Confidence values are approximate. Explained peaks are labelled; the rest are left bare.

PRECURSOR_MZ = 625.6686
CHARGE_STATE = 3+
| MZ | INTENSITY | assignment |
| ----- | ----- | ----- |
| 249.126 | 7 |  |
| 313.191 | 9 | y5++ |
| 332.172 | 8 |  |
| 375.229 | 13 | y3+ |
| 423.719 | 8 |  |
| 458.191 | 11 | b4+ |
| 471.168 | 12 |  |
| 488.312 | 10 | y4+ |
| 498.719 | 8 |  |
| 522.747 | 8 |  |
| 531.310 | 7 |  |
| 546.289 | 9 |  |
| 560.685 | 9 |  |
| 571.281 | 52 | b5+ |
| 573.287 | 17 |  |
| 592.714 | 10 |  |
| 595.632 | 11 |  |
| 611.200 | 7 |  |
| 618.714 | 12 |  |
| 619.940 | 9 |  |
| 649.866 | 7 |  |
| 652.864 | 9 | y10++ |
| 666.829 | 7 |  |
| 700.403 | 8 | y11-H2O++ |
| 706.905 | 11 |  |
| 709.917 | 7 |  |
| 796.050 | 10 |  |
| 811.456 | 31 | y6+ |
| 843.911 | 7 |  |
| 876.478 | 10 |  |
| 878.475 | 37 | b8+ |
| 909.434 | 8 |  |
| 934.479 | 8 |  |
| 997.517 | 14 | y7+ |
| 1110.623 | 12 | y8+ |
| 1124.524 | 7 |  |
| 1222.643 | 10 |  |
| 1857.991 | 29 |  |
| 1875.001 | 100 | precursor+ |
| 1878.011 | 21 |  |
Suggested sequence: REGDLPPLWWHIVTR, 0.99
Mods: none
Formula: C88H131N25O21
Precursor mass error: -5.9 ppm
From protein: NADH dehydrogenase [ubiquinone] 1 beta subcomplex subunit 9 (Ndufb9, Q9CQJ8)
Location: 159-173
Taxon: Mus musculus
Observed mass: 1873.984 Da
Residues the ladder does not order: R1-D4, V13-R15

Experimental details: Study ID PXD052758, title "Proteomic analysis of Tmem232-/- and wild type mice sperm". The sample was taken from Mus musculus. Sample details: material: sperm from caudal epididymis; time: 8 weeks old; multiplexed genotypes: Tmem232 knockout and wild type. Cleavage enzyme: trypsin. The spectra were recorded on timsTOF Pro. Charge deconvolution was applied to those fragments whose charge was readable.